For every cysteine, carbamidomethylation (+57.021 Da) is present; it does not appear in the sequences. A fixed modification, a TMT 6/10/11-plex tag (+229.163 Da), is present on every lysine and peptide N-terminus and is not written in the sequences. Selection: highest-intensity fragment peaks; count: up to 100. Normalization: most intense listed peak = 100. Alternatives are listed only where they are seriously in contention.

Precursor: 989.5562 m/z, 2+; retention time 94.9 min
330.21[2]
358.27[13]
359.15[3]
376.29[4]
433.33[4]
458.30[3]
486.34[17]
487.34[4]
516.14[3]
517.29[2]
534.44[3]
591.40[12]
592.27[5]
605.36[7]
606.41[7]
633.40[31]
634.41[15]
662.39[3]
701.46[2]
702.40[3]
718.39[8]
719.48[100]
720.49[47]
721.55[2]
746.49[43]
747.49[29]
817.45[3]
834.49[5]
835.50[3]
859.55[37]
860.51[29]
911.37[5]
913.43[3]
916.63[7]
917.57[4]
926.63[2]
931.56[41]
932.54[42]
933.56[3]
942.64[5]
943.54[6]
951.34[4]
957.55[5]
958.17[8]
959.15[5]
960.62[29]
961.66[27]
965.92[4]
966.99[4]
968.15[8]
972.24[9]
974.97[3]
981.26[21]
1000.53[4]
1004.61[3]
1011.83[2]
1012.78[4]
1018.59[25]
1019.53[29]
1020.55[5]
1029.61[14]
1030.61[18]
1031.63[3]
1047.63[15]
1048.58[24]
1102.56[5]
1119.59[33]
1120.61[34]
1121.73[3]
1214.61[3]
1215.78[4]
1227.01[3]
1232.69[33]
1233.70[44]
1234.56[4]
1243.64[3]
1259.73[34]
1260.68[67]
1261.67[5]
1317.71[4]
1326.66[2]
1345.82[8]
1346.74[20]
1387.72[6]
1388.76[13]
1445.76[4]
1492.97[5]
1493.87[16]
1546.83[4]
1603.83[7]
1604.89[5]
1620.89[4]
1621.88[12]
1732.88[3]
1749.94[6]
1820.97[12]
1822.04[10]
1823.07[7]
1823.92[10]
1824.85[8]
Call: QQFILTSPDGAGTGK (confidence 99%)
PTMs: only the fixed ones
Precursor error: +2.1 ppm
Bonds covered: 14 of 14
Protein match: Nuclear receptor subfamily 2 group C member 2 (NR2C2, P49116)
Organism: Homo sapiens
Precursor neutral mass: 1977.098 Da
Stretches of unproven order: none
Interpreted peaks: y_6 (719.48); y_6+i (720.49); b_4 (746.49); a_6 (932.54); y_8 (931.56); b_5 (859.55); b_9 (1259.73); y_10 (1119.59); y_11 (1232.69); b_3 (633.40); b_6 (960.62); y_9 (1018.59); b_7-17 (1030.61); b_2 (486.34); b_7 (1047.63); b_3+i (634.41); b_7-18 (1029.61); b_1 (358.27); y_4 (591.40); y_12 (1345.82); a_4 (718.39); y_14-17 (1603.83); a_3 (605.36); b_6-17 (943.54); b_11 (1387.72); b_6-18 (942.64); y_14-17+i (1604.89); y_13 (1492.97); y_4+i (592.27); y_10-17 (1102.56); y_7 (834.49); y_2 (433.33); b_2+i (487.34); y_11-17 (1215.78); y_9-18 (1000.53); y_14 (1620.89); y_1 (376.29); b_1+i (359.15); y_11-18 (1214.61); a_2 (458.30); b_7-17+i (1031.63); y_3 (534.44); y_6-17 (702.40); y_5 (662.39); y_7-17 (817.45); y_6-18 (701.46); a_1 (330.21)

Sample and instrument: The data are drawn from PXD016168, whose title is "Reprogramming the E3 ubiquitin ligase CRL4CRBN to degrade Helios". Material from Homo sapiens was analysed. Conditions of this sample: run type: fraction series; strain: Jurkat; material: cells; health: T-cell acute lymphoblastic leukemia cell line; time: 4 hours; tmt channels: vehicle (DMSO) x3, ALV1 1 µM, ALV2 1 µM; fraction: 9. Protease used: trypsin. Note that the data were acquired on Orbitrap Fusion Lumos with CID fragmentation. The fragment scans are low resolution (about ±0.5 m/z).